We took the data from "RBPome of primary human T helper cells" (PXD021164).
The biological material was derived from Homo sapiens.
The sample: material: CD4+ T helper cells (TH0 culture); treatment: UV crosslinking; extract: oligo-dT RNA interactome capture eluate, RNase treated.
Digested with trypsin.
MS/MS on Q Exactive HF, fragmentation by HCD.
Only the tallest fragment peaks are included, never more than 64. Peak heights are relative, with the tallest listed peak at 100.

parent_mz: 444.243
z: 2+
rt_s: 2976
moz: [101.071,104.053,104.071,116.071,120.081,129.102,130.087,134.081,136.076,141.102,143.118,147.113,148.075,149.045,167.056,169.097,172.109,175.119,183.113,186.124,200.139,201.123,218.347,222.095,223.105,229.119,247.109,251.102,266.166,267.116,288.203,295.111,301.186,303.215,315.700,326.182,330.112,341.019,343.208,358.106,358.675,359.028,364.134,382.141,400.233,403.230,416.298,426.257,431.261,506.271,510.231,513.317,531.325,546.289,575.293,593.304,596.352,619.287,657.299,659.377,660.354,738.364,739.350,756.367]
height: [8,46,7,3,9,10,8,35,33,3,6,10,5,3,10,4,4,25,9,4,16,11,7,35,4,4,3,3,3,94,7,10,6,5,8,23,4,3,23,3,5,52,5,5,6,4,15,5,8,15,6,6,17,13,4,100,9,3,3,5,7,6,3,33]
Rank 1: (cam)-AVM(ox)LPGAR (25%) or (cam)-AVM(ox)LGPAR (10%)
Marked peaks, taking the likeliest candidate: 101.071 a1; 104.053 immonium M; 175.119 y1; 200.139 a2; 400.233 y4; 513.317 y5; 596.352 y6-64; 660.354 y6